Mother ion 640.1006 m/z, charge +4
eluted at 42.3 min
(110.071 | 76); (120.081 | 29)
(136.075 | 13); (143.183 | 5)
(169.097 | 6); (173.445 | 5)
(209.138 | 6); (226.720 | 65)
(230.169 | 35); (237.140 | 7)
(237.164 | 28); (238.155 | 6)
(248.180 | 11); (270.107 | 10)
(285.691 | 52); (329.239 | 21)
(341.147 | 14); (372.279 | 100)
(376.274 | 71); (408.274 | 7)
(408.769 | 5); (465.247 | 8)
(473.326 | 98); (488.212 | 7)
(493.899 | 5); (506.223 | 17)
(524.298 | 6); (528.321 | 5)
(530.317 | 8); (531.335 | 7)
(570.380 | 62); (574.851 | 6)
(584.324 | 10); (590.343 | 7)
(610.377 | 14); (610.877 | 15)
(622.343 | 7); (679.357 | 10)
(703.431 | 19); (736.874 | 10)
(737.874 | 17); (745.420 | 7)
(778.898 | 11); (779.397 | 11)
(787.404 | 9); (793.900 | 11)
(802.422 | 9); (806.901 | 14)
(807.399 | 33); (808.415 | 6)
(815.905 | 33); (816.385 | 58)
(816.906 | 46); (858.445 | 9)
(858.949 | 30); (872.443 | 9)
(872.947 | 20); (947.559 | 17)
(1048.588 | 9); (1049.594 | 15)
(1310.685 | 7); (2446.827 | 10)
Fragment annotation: 376.274 -> y1 +K[TMT6plex], 473.326 -> y2 +P, 237.164 -> y2++, 570.380 -> y3 +P, 285.691 -> y3++, 590.343 -> b4, 703.431 -> b5 +I, 947.559 -> b7 +IM, 1048.588 -> b8 +T, 679.357 -> b11++ +HGD, 736.874 -> b12++ +D, 787.404 -> b13++ +T, 815.905 -> b14++ +G, 872.443 -> b15++ +L, 584.324 -> b9-H2O++, 806.901 -> b14-H2O++, 110.071 -> imm H, 120.081 -> imm F, 230.169 -> cleaved tag
Proposed peptide: [TMT6plex]-FVGGIIMTHGDDTGLMLPPK[TMT6plex]
Confidence in the match: 98%
Competing matches: none
Mods: a TMT 6/10/11-plex tag on the N-terminus and a TMT 6/10/11-plex tag on K20
Calculated monoisotopic mass: 2556.3850 Da
Mass error: -4.6 ppm
Intensity explained: 47%
Residues whose order the peaks leave open: F1-G4, I6-M7, H9-D11, M16-L17

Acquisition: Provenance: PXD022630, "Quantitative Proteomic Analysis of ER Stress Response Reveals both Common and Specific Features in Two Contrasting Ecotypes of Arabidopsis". The sample originates from Arabidopsis thaliana. Experimental condition: material: whole seedlings. Proteins were cut into peptides with trypsin. Instrument and fragmentation method: Q Exactive, HCD.